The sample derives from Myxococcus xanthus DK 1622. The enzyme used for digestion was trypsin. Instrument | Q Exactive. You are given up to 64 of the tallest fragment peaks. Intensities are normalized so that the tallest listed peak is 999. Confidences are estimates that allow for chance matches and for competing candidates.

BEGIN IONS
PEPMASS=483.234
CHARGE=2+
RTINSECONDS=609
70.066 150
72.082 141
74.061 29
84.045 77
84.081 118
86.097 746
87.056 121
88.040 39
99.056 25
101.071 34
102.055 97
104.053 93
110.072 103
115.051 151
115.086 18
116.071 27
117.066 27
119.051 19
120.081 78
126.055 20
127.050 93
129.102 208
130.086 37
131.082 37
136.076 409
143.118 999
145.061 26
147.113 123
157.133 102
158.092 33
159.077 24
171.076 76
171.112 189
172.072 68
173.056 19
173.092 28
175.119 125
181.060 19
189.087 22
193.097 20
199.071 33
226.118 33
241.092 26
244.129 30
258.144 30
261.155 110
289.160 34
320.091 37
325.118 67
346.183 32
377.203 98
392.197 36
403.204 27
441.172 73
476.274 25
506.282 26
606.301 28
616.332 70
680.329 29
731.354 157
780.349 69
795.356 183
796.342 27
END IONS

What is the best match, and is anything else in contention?
GLDGM(ox)VTEK (99%)

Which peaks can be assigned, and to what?
147.113 → y1
377.203 → y3
476.274 → y4
680.329 → y6
795.356 → y7
171.112 → b2
129.102 → y1-18
130.086 → y1-17
616.332 → y6-64
731.354 → y7-64
143.118 → a2
258.144 → a3
145.061 → DG-28 internal
173.056 → DG internal
320.091 → DGM(ox) internal
72.082 → immonium V
74.061 → immonium T
84.045 → immonium E-18
84.081 → immonium K-17
86.097 → immonium L/I
88.040 → immonium D
102.055 → immonium E
104.053 → immonium M